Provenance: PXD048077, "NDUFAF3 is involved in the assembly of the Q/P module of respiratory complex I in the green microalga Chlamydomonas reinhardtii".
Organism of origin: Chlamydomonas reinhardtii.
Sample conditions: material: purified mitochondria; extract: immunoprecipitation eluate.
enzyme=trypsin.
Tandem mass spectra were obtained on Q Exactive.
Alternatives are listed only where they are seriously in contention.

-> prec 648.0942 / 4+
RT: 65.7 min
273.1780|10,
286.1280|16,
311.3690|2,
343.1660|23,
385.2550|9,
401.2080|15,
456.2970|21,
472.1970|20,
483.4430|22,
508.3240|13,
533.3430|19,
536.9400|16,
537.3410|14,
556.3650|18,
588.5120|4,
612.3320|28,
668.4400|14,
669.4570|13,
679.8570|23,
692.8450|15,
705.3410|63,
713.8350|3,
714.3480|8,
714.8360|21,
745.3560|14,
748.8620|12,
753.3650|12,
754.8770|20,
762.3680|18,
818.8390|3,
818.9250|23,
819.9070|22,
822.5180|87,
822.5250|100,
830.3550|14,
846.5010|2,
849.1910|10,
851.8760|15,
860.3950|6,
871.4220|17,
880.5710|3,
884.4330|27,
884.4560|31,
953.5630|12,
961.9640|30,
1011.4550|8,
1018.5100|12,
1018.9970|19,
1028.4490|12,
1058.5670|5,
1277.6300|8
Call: GAPAGSHDHPTTPLSPIMPGIVAIPR
Match confidence: very likely, 90%
Competing matches: none close
Modifications: none
Elemental formula: C115H185N33O33S
Mass error: -2.2 ppm
Intensity explained: 24%
Cleavages seen: 9 of 25
Measured neutral mass: 2588.348 Da
Specificity: one end was not made by the enzyme
Annotated peaks: {"822.52": "y8+", "884.43": "b18++", "456.30": "y4+", "762.37": "b16++", "668.44": "y6+", "830.36": "b9+", "753.37": "b16-H2O++", "1028.45": "b11+", "953.56": "y9+", "385.26": "y3+", "713.84": "b15++"}